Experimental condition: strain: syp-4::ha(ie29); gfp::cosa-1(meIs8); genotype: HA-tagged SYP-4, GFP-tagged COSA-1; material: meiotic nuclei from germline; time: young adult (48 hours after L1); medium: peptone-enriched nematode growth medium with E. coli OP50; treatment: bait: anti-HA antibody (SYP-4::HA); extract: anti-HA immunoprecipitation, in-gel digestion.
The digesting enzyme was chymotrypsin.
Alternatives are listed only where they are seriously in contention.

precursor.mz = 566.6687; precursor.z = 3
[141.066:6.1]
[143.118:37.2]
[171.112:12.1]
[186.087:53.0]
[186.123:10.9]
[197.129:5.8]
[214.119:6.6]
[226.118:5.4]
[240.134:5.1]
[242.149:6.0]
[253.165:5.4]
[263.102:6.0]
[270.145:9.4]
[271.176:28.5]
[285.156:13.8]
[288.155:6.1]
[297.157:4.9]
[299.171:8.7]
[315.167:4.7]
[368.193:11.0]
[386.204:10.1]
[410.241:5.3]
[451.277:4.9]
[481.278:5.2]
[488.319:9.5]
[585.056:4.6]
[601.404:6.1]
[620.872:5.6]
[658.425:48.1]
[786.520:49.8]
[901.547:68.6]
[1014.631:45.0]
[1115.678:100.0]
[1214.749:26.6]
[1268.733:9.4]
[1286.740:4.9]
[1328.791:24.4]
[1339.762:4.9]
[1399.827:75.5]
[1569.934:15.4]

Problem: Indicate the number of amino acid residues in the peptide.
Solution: Its length is 17 residues.

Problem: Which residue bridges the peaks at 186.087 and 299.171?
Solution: The gap equals 113.084 and corresponds to leucine or isoleucine (L/I), which has a residue mass of 113.084.

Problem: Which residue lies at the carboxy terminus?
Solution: L/I, leucine or isoleucine.

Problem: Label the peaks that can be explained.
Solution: int. GI-28 at 143.118; int. GI at 171.112; b3 at 186.087; int. KG at 186.123; int. NV at 214.119; int. AGI at 242.149; a4 at 271.176; int. ANV at 285.156; int. NVT-18 at 297.157; b4 at 299.171; int. NVT at 315.167; int. ANVT at 386.204; y8^2 at 451.277; y4 at 488.319; y5 at 601.404; y6 at 658.425; y7 at 786.520; y8 at 901.547; y9 at 1014.631; y10 at 1115.678; y11 at 1214.749; y12 at 1328.791; y13 at 1399.827; y15 at 1569.934

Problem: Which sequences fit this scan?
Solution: GAGIANVTIDKGIRTVL (99%)

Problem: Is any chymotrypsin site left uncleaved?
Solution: No, none.